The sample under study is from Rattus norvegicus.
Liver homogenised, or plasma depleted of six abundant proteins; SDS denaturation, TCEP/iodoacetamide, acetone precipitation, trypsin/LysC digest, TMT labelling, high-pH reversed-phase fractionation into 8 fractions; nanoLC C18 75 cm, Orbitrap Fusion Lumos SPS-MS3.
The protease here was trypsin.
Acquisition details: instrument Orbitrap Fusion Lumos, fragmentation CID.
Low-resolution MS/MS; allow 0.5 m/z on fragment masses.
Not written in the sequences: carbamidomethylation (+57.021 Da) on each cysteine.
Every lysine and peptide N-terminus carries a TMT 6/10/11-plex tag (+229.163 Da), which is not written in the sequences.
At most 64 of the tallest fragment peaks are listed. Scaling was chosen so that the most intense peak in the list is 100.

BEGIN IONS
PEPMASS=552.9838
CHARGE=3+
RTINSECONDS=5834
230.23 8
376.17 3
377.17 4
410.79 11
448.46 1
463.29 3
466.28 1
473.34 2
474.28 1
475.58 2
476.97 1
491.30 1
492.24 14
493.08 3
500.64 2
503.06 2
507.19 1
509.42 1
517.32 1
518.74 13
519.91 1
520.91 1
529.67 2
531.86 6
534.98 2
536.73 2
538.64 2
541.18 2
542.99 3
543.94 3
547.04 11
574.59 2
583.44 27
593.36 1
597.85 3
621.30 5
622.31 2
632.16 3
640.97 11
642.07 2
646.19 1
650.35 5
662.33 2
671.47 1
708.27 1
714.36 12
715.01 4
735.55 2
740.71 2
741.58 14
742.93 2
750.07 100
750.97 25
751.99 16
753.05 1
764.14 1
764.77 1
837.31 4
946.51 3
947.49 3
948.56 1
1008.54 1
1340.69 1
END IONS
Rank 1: FDESEKSK
Estimated confidence: 0.99
Could also be: none close
PTMs: only the fixed ones; Molecular formula: C65[13C]12H124N13[15N]3O23; Theoretical neutral mass: 1655.9339 Da; Mass error: -2.6 ppm; Matched intensity: 28%; Organism: Rattus norvegicus
Interpreted peaks:
583.44 y6++
492.24 b2
518.74 y5++
547.04 p-H2O+++
640.97 y7++
621.30 b3
837.31 b5
377.17 b1
376.17 y1
463.29 y2
597.85 b6++
493.08 b2 13C
622.31 b3 13C
708.27 b4